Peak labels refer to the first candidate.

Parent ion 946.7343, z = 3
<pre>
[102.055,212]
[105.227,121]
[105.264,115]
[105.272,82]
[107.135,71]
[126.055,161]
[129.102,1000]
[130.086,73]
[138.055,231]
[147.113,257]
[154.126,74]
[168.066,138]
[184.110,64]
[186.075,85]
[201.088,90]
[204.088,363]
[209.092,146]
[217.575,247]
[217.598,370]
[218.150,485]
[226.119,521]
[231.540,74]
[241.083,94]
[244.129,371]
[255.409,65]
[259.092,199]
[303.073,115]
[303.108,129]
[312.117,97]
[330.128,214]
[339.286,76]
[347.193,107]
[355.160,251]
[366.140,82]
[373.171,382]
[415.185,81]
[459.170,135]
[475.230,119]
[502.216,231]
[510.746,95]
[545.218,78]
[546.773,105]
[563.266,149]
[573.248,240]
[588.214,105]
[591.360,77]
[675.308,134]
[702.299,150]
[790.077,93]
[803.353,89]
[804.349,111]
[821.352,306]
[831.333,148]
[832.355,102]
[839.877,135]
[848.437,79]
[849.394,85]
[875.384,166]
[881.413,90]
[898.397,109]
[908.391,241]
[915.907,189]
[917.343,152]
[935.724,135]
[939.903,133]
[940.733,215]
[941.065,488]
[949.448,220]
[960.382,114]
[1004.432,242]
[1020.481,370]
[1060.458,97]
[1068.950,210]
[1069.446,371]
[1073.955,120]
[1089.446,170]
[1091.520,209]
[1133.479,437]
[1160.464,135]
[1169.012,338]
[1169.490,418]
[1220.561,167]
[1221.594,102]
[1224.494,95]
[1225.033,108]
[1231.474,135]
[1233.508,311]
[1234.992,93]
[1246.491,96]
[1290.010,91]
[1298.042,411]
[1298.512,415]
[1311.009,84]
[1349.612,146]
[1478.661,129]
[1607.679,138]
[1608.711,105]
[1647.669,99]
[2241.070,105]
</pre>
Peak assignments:
147.113 y1 +K
218.150 y2 +A
347.193 y3 +E
563.266 y5 +SE
821.352 y7 +EE
949.448 y8 +K
475.230 y8^2+
1020.481 y9 +A
510.746 y9^2+
1091.520 y10 +A
1220.561 y11 +E
1349.612 y12 +E
675.308 y12^2+
1478.661 y13 +E
1607.679 y14 +E
804.349 y14^2+
839.877 y15^2+ +A
875.384 y16^2+ +A
939.903 y17^2+ +E
1004.432 y18^2+ +E
1068.950 y19^2+ +E
1133.479 y20^2+ +E
1169.012 y21^2+ +A
1233.508 y22^2+ +E
1298.042 y23^2+ +E
908.391 y24^3+ +K
244.129 b2 +DK
373.171 b3 +E
502.216 b4 +E
573.248 b5 +A
702.299 b6 +E
831.333 b7 +E
960.382 b8 +E
545.218 b9^2+ +E
1160.464 b10 +A
1231.474 b11 +A
1073.955 b19^2+
1246.491 b22^2+ +ESE
1311.009 b23^2+ +E
129.102 y1-H2O
130.086 y1-NH3
803.353 y7-H2O
1060.458 y19-NH3^2+
1224.494 y22-H2O^2+
226.119 b2-H2O
355.160 b3-H2O
940.733 precursor-H2O^3+
941.065 precursor-NH3^3+
201.088 internal-EA
241.083 internal-EE-H2O
259.092 internal-EE
312.117 internal-EEA-H2O
330.128 internal-EEA
459.170 internal-EEAE
102.055 imm E
1069.446 y19^2+ isotope
Rank 1: DKEEAEEEEAAEEEEAAKEESEEAK, probability 0.99
Mods: none
Formula: C113H176N28O57
Precursor mass error: +2.7 ppm
Cleavages seen: 23 of 24
Organism: Homo sapiens
Precursor neutral mass: 2837.181 Da
Stretches of unproven order: S21-E22

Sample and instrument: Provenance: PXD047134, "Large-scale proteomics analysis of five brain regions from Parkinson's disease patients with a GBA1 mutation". Sample: Homo sapiens. Sample details: material: brain tissue; clinical group: idiopathic Parkinson's disease. The digesting enzyme was trypsin. Instrument: Q Exactive HF, HCD.